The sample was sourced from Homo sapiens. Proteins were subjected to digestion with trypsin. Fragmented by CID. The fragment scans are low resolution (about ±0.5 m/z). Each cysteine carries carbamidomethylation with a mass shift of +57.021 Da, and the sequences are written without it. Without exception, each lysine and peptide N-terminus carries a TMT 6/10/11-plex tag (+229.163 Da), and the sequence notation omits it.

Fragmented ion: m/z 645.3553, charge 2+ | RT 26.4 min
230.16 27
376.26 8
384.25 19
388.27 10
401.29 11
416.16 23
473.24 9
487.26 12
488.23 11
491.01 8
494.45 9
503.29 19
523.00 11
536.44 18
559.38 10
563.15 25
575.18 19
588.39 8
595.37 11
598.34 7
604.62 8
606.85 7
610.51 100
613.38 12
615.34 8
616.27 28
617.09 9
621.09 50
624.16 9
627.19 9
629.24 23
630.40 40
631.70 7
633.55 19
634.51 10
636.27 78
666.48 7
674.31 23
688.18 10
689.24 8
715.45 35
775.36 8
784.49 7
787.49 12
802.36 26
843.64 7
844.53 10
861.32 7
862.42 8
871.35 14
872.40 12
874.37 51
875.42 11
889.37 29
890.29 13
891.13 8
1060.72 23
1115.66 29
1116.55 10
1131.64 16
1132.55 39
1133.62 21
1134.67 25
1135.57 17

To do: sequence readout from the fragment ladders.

Given a precursor m/z of 645.3553 and a charge of 2+, the neutral mass equals 1288.696 Da.

y ions: C-terminus first, starting mass water plus a proton (19.018):
y 575.18: +556.16 = residues not identified by this step
y 674.31: +99.13 = V
y 787.49: +113.18 = L/I
y 874.37: +86.88 = S
Final y -> MH+: 415.33 = W with the terminal +229.16

b ladder from the N-terminus, baseline proton = 1.007:
b1 416.16: +415.15 = W with the terminal +229.16
b2 503.29: +87.13 = S
b3 616.27: +112.98 = L/I
b4 715.45: +99.18 = V
b5 802.36: +86.91 = S
b6 889.37: +87.01 = S
b8 1115.66: +226.29 = a mass that would fit E + P, or L/I + L/I
MH+ minus water minus the last b ion: 156.03 = R

What the steps support is WSLVSS{226.29}R; they leave the rest open. I and L are not distinguished.

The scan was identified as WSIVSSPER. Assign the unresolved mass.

PE weighs 226.095, for the gap of 226.29.
Its calculated mass is 1288.698 Da, and the precursor gives 1288.696.

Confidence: confident, 99%
Peak labels: [(388.27, "a1"), (416.16, "b1"), (503.29, "b2"), (575.18, "y5"), (598.34, "b3-H2O"), (616.27, "b3"), (617.09, "b3 13C"), (636.27, "parent-H2O 2+"), (674.31, "y6"), (715.45, "b4"), (784.49, "b5-H2O"), (787.49, "y7"), (802.36, "b5"), (871.35, "b6-H2O"), (874.37, "y8"), (875.42, "y8 13C"), (889.37, "b6"), (890.29, "b6 13C"), (1115.66, "b8"), (1116.55, "b8 13C")]